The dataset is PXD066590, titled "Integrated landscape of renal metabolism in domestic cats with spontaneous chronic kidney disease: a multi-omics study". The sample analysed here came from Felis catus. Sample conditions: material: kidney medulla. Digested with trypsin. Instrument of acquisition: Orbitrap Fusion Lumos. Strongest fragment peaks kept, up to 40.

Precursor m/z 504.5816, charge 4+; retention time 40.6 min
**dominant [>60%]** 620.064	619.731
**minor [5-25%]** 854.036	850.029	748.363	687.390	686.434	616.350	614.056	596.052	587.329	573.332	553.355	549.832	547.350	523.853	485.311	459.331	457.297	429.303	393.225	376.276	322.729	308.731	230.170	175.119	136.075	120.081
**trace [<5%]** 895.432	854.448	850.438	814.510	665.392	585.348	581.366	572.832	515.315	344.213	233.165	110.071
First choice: [TMT6plex]-GK[TMT6plex]PLDEALK[TMT6plex]K[TMT6plex] [confident, 99%]
PTMs: a TMT 6/10/11-plex tag on the N-terminus, a TMT 6/10/11-plex tag on K2, a TMT 6/10/11-plex tag on K9 and a TMT 6/10/11-plex tag on K10
Formula: C81[13C]16H167N17[15N]4O23
Monoisotopic mass: 2014.2962 Da
Precursor error: +0.5 ppm
Matched intensity: 26%
Residues whose order the peaks leave open: G1-K2, P3-L4, L8-K9
Assigned peaks: 230.170 intact tag | 322.729 b2++ | 376.276 y1 | 459.331 y4++ | 485.311 b5++ | 523.853 y5++ | 547.350 b9+++ | 549.832 b6++ | 581.366 y6++ | 585.348 b7++ | 686.434 y8++